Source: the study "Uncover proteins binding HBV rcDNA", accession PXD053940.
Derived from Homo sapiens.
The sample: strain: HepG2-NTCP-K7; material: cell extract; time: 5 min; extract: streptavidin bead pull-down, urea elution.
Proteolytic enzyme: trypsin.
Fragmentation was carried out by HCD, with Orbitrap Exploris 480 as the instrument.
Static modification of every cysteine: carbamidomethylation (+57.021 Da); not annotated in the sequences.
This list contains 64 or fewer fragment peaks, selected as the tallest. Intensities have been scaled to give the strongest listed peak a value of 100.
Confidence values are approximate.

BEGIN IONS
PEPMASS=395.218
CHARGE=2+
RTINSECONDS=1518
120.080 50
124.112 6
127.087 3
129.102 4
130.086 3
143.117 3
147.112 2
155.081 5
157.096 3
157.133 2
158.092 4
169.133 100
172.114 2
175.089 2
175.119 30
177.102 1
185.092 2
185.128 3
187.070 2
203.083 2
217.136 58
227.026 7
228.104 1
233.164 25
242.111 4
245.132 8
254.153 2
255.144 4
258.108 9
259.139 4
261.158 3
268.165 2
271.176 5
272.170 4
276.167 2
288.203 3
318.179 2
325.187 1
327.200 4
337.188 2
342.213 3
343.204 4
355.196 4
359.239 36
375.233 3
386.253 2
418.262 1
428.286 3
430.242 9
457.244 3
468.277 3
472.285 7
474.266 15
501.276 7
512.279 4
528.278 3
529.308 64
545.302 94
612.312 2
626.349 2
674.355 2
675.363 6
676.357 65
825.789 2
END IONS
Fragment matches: 157.133 int AL-28 | 158.092 y1-17 | 175.089 int MA-28 | 175.119 y1 | 185.128 int AL | 187.070 int AD | 203.083 int MA | 217.136 a2 | 245.132 b2 | 258.108 int ADA | 271.176 y2-17 | 288.203 y2 | 342.213 y3-17 | 359.239 y3 | 457.244 y4-17 | 474.266 y4 | 528.278 y5-17 | 545.302 y5
Top candidate: LMADALR 0.99
Modified residues: none
Chemical formula: C33H60N10O10S
Calculated mass: 788.4215 Da
Share of listed intensity explained: 39%
Backbone bonds with an ion: 5 of 6
Taxon: Homo sapiens
Precursor neutral mass: 788.421 Da
Order not shown by the fragments: L1-M2